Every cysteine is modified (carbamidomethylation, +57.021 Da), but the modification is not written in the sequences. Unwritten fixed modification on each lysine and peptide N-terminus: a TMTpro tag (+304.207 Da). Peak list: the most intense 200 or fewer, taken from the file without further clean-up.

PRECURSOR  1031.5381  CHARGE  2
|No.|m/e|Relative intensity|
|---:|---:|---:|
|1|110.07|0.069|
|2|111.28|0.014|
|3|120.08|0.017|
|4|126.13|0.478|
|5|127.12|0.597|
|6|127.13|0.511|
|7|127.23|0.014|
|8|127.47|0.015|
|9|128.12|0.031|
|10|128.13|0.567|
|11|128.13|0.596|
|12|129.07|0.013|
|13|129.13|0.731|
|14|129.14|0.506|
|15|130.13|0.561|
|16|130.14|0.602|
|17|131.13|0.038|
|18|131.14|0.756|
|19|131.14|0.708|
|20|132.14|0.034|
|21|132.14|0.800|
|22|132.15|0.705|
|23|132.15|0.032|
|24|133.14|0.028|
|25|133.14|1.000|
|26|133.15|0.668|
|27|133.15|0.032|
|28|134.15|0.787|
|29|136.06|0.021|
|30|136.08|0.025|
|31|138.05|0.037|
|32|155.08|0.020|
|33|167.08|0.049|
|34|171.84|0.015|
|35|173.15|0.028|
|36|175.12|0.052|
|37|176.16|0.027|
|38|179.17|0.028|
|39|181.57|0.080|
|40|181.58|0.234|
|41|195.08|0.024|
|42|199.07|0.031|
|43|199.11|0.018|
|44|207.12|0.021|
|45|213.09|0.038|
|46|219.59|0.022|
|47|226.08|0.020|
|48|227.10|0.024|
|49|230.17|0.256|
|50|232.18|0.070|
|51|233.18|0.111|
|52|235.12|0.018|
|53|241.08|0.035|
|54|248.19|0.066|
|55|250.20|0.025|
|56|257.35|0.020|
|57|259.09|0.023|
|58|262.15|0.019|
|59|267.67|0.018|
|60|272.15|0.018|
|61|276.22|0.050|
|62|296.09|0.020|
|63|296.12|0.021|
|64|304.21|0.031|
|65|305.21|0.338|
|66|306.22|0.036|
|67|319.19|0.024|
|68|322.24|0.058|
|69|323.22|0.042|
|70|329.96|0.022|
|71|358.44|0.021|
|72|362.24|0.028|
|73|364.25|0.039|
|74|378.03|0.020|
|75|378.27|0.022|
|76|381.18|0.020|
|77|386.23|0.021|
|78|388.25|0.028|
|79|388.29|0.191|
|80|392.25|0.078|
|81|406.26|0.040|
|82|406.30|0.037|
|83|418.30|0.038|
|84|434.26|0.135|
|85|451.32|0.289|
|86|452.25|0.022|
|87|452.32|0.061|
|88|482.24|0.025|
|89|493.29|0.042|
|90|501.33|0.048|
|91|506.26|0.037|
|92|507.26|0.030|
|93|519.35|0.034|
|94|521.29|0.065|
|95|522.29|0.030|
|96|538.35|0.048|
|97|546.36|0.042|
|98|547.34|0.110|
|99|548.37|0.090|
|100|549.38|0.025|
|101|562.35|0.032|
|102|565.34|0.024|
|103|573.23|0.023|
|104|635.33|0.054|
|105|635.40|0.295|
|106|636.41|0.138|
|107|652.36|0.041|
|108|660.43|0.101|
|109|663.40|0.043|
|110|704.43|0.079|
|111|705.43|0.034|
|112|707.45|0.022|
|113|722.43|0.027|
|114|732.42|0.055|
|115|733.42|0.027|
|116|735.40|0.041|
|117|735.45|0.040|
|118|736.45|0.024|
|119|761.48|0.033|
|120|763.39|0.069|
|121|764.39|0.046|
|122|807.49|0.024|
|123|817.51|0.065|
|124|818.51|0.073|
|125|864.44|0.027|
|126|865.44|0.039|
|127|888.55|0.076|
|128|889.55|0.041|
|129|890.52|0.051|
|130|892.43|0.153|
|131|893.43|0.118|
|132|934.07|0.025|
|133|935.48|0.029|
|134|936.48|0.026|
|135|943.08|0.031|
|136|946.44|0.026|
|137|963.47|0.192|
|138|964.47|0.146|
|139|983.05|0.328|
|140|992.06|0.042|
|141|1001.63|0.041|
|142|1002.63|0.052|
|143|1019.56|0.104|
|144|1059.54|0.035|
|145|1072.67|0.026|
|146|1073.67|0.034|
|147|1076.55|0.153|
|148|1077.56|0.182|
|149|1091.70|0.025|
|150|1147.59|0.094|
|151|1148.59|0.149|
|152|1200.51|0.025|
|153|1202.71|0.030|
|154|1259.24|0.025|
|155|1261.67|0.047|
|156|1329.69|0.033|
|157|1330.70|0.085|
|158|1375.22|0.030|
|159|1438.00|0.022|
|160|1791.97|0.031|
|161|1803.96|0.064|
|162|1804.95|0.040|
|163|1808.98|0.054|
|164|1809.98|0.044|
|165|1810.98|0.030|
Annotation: tag reporter (126.13), tag reporter (127.12), tag reporter (127.13), tag reporter (128.12), tag reporter (128.13), tag reporter (128.13), tag reporter (129.13), tag reporter (129.14), tag reporter (130.13), tag reporter (130.14), tag reporter (131.13), tag reporter (131.14), tag reporter (131.14), tag reporter (132.14), tag reporter (132.14), tag reporter (132.15), tag reporter (132.15), tag reporter (133.14), tag reporter (133.14), tag reporter (133.15), tag reporter (133.15), tag reporter (134.15), whole tag (305.21), whole tag isotope (306.22), a1 (364.25), b1 (392.25), y1 (451.32), y1 isotope (452.32), a2 (493.29), b2 (521.29), b2 isotope (522.29), y2 (538.35), b3 (635.33), y3 (635.40), y3 isotope (636.41), y4-H3PO4 (704.43), y4-H3PO4 isotope (705.43), a4 (735.40), b4 (763.39), b4 isotope (764.39), y5-H3PO4 (817.51), a5 (864.44), y6-H3PO4 (888.55), y6-H3PO4 isotope (889.55), b5 (892.43), b5 isotope (893.43), a6 (935.48), a6 isotope (936.48), b6-NH3 (946.44), b6 (963.47), b6 isotope (964.47), y7-H3PO4 (1001.63), y7-H3PO4 isotope (1002.63), y8-H3PO4 (1072.67), y8-H3PO4 isotope (1073.67), b7 (1076.55), b7 isotope (1077.56), b8 (1147.59), b10-H3PO4 (1329.69)
Peptide candidates:
#1 SENQEALAIS[Phospho]PSK (prob. 0.99)
Monoisotopic mass: 2061.0640 Da | Mass error: -1.2 ppm | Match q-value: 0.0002 | From protein: Putative Polycomb group protein ASXL2 (Asxl2, Q8BZ32) | Organism: Mus musculus | Observed mass: 2061.062 Da

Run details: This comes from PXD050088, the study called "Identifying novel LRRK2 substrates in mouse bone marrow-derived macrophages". The sample under study is from Mus musculus. The enzyme used for digestion was trypsin. The spectra come from Orbitrap Eclipse, and fragmentation was by HCD.